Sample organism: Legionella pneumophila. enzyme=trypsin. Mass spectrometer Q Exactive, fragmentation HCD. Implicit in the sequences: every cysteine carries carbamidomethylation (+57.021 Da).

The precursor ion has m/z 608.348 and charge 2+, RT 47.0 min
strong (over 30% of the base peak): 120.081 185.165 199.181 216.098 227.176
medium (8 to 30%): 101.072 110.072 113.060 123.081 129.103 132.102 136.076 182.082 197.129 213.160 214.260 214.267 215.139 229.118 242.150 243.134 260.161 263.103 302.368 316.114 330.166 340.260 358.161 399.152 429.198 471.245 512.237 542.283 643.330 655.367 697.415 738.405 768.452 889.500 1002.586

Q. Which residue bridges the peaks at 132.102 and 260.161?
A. The gap is 128.059, which matches glutamine (Q), residue mass 128.059.

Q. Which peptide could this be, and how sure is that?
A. ILILDEATSQL
Conf.: confident, 99%
Lower-ranked matches: none in contention

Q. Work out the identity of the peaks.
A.
ion	m/z
Q immonium	101.07
y_1	132.10
a_2	199.18
b_2	227.18
y_2-H2O	242.15
y_2-NH3	243.13
y_2	260.16
DEA internal	316.11
y_3-NH3	330.17
b_3	340.26
LDE internal	358.16
LDEA internal	429.20
ILDE internal	471.25
b_6	697.42
b_7	768.45

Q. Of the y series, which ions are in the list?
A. y1 and y2.

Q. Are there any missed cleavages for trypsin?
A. No missed sites.